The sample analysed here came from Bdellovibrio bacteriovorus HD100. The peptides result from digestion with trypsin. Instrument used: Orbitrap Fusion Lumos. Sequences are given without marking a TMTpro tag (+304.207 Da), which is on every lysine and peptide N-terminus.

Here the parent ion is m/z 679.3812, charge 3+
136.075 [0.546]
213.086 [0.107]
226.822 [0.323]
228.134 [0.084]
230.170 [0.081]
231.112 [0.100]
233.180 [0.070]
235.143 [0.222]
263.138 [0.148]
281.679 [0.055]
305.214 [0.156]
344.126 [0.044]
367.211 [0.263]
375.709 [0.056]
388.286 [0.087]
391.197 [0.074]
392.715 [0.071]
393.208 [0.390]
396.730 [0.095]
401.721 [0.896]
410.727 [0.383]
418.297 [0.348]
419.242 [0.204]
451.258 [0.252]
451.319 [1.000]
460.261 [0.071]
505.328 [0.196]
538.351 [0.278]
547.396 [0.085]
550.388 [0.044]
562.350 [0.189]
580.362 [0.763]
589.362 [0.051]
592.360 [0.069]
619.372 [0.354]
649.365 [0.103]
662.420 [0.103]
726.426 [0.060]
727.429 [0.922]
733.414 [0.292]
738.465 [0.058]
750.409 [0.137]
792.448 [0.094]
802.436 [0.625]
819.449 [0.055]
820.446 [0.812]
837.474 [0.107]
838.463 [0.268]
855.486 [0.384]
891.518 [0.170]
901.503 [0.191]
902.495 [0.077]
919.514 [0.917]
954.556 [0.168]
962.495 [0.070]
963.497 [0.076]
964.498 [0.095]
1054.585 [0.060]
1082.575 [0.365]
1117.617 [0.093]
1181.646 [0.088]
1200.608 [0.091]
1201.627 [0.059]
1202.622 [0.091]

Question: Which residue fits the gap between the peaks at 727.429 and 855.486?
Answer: Subtraction gives 128.057, which matches the residue mass of glutamine (Q) (128.059).

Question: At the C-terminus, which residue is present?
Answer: Lysine, symbol K.

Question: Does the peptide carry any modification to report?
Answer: None to report.

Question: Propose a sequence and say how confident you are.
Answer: LSNNSVYVQFEK (99%)

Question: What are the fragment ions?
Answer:
ion	m/z
immonium Y	136.08
int VQ	228.13
int VY-CO	235.14
int VY	263.14
y2-H2O^2+	281.68
intact tag	305.21
int YVQ	391.20
b1	418.30
y4-H2O^2+	419.24
y1	451.32
b2	505.33
y2-H2O	562.35
y2	580.36
b3	619.37
y3	727.43
b4	733.41
a5	792.45
b5-H2O	802.44
b5	820.45
y4-H2O	837.47
y4-NH3	838.46
y4	855.49
a6	891.52
b6-H2O	901.50
b6-NH3	902.50
b6	919.51
y5	954.56
a7	1054.59
b7	1082.58
y6	1117.62
b8	1181.65

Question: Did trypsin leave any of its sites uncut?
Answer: The peptide contains none.

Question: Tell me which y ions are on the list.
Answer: y1, y2, y3, y4, y5 and y6.

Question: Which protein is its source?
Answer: Type II secretion system protein GspN (Bd1583, Q6MMP3), residues 49 to 60.

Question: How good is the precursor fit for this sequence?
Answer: theoretical_mz=679.3818; error=-0.9 ppm.